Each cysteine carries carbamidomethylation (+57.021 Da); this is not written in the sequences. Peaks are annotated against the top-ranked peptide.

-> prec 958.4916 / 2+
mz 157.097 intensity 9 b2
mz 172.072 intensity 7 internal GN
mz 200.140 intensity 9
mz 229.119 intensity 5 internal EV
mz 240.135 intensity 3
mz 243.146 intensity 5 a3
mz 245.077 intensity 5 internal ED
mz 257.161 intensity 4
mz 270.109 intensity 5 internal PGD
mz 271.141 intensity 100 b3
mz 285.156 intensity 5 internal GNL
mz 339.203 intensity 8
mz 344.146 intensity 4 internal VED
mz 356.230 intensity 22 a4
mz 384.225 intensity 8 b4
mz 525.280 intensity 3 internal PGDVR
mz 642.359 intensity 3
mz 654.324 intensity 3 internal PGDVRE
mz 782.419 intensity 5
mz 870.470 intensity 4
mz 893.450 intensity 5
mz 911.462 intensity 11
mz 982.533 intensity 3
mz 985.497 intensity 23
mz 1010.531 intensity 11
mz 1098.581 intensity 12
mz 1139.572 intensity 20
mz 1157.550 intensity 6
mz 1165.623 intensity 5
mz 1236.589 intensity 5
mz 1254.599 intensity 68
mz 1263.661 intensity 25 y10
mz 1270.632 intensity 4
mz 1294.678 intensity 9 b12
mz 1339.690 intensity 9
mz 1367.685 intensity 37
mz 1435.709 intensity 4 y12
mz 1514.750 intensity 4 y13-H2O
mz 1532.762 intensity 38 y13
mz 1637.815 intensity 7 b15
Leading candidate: VGNLPGDVREKEVEDIF (prob. 99%)
Calculated mass: 1914.9687 Da | Intensity explained: 51% | Source protein: Probable splicing factor, arginine/serine-rich 3 (rsp-3, Q9NEW6) | Taxon: Caenorhabditis elegans | Order taken from the database: V1-G2, G6-D7, V8-E12, V13-D15, I16-F17

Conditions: Derived from Caenorhabditis elegans. Proteins were cut into peptides with chymotrypsin.